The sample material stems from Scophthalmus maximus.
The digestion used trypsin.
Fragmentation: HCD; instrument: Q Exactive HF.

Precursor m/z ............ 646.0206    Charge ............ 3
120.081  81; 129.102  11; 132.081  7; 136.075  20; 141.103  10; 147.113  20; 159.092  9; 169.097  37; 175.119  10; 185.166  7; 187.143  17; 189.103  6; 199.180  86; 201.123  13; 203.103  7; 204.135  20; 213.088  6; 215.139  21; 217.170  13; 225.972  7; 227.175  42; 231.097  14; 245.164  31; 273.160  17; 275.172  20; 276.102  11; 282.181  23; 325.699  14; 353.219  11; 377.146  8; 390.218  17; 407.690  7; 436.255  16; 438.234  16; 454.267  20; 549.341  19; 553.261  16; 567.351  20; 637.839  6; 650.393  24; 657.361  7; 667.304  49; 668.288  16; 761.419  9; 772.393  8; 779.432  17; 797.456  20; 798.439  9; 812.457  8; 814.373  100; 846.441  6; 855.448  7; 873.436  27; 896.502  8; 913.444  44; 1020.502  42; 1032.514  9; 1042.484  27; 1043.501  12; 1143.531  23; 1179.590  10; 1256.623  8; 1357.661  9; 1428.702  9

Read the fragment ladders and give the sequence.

Precursor: m/z 646.0206; charge: 3+; neutral mass: 1935.040 Da.

y-ion series, C-terminus onward, starting at 19.018 (water plus a proton):
y1 147.113: +128.095 = K
y2 204.135: +57.022 = G
y3 275.172: +71.037 = A
y4 438.234: +163.062 = Y
y5 553.261: +115.027 = D
y6 667.304: +114.043 = N
y7 814.373: +147.069 = F
y8 913.444: +99.071 = V
y9 1042.484: +129.040 = E
y10 1143.531: +101.047 = T
y11 1256.623: +113.092 = L/I
y12 1357.661: +101.038 = T
y13 1428.702: +71.041 = A
Mass difference, last y ion to MH+: 507.35 = a gap, left open

The steps fix <gap 507.35>ATLTEVFNDYAGK, where a mass stands for residues that they leave open. L is written for L/I.

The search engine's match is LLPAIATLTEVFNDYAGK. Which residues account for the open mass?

LLPAI weighs 507.342, for the gap of 507.35.
Peptide mass: 1935.035 Da (calculated).

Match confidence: 99%
What each peak is:
- y1, 147.113
- y2, 204.135
- y3, 275.172
- y4, 438.234
- y5, 553.261
- y6, 667.304
- y7, 814.373
- y7^2, 407.690
- y8, 913.444
- y9, 1042.484
- y10, 1143.531
- y11, 1256.623
- y12, 1357.661
- y13, 1428.702
- y16^2, 855.448
- b2, 227.175
- y1-H2O, 129.102
- y16-H2O^2, 846.441
- a2, 199.180
- internal-PA-CO, 141.103
- internal-PA, 169.097
- internal-TL-CO, 187.143
- internal-TE-CO, 203.103
- internal-TE-H2O, 213.088
- internal-TL, 215.139
- internal-TE, 231.097
- internal-LPA, 282.181
- internal-PAIA, 353.219
- internal-FND, 377.146
- internal-PAIAT, 454.267
- internal-PAIATL, 567.351
- immonium F, 120.081
- immonium Y, 136.075